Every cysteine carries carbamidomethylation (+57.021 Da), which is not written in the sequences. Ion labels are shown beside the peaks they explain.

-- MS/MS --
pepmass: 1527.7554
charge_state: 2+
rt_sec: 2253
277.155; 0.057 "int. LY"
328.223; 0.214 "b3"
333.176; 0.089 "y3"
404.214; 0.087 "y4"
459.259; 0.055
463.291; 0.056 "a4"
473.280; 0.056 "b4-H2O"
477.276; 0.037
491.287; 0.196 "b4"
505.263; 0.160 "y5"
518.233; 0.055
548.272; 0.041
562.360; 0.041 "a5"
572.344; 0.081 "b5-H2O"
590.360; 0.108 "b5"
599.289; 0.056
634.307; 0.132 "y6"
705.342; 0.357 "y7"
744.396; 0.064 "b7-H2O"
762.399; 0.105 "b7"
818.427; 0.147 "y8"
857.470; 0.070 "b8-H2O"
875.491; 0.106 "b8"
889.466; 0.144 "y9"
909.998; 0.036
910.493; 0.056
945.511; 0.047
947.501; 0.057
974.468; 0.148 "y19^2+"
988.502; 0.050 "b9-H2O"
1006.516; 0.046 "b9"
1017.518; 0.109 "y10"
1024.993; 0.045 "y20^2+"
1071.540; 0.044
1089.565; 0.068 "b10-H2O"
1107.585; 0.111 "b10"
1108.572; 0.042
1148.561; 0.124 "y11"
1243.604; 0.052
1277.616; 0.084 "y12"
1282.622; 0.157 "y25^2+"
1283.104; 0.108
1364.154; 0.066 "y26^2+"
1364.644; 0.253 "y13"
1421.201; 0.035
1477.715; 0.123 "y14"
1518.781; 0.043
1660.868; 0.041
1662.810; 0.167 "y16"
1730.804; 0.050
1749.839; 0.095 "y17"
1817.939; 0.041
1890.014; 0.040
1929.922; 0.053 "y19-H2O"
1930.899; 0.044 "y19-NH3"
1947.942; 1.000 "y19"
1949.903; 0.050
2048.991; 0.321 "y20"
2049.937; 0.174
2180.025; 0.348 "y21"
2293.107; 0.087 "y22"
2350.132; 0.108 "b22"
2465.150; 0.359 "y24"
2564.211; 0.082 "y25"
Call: TILYVN(+0.98)GIMTPTSGQLSEMQAIAETADAK, probability 98%
PTMs: deamidation on N6
Explained intensity: 84%
Backbone bonds with an ion: 21 of 28
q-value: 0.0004
Source protein: DUF676 domain-containing protein (MXAN_6207, Q1CZ35)
Precursor neutral mass: 3053.496 Da

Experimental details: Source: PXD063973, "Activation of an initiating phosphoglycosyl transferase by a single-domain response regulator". The sample analysed here came from Myxococcus xanthus DK 1622. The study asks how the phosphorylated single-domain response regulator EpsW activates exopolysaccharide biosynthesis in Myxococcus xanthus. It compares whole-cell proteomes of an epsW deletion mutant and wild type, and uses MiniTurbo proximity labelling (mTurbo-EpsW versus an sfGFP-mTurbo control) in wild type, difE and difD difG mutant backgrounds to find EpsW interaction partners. The proteins had been digested by trypsin. Mass spectrometer Orbitrap Exploris 480, fragmentation HCD.